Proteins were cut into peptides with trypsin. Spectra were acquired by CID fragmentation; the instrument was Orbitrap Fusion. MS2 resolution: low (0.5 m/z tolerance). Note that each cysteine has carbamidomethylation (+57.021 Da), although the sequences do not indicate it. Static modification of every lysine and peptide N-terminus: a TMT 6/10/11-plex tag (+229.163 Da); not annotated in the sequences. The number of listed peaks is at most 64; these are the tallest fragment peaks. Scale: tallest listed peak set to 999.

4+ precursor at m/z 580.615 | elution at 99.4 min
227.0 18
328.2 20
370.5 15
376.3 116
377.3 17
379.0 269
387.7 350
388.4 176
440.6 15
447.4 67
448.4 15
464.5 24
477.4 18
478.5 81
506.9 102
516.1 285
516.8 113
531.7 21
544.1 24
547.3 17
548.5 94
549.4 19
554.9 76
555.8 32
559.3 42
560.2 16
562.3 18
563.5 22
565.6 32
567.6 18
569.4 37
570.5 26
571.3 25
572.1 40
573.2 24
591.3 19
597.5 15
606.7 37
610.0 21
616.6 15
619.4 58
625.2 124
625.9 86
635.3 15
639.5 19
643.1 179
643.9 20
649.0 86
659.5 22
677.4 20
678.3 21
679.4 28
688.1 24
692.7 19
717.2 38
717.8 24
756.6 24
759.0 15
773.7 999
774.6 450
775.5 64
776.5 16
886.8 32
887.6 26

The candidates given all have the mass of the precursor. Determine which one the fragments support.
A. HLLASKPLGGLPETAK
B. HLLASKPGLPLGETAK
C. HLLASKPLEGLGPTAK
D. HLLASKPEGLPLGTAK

A, namely HLLASKPLGGLPETAK. Ion matches (b and y): 21 for A, 12 for B, 13 for C and 12 for D.

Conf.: 0.99
Fragment annotation: y1 = 376.3; y1 iso1 = 377.3; y5^2 = 387.7; y2 = 447.4; y2 iso1 = 448.4; b10^3 = 478.5; b11^3 = 516.1; y3 = 548.5; y3 iso1 = 549.4; b6^2 = 554.9; a3 = 565.6; y10^2 = 606.7; b14^3 = 625.2; b15^3 = 649.0; y4-H2O = 659.5; y4 = 677.4; b10^2 = 717.2; y5-H2O = 756.6; b11^2 = 773.7; b13^2 = 886.8